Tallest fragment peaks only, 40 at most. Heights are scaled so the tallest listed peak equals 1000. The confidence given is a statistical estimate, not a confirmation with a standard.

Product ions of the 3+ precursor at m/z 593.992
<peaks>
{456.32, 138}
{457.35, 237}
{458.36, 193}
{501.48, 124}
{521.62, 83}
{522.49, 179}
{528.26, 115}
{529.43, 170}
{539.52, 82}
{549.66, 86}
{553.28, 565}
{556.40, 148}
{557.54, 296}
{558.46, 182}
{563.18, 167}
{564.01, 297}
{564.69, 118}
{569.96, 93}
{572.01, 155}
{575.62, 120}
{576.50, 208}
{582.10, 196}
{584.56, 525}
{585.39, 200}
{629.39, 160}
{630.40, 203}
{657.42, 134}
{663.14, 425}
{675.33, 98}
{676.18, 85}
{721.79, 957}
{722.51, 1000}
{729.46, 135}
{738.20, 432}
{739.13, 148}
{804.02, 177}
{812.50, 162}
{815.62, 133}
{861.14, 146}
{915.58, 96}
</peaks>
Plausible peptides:
1. RIGESRHEASIIQQR, probability 90%
Modified residues: none; Monoisotopic mass: 1778.9500 Da; Cleavages seen: 5 of 14; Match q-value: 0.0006; Measured neutral mass: 1778.954 Da; Residues whose order the peaks leave open: I2-E4, S5-E8, A9-S10, Q13-R15
Peak assignments: 456.32 -> b4, 553.28 -> b10-18^2, 657.42 -> y5, 663.14 -> y11^2, 675.33 -> b12^2, 812.50 -> y14^2, 815.62 -> y7

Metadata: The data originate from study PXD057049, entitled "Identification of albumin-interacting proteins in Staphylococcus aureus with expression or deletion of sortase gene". The analysed material came from Staphylococcus aureus. Recorded for this sample: genotype: wild type; treatment: albumin bait; extract: albumin pull-down. Cleavage enzyme: trypsin. Precursors were fragmented using CID; instrument: LTQ Orbitrap Elite. Fragment masses are of low resolution, good to about 0.5 m/z.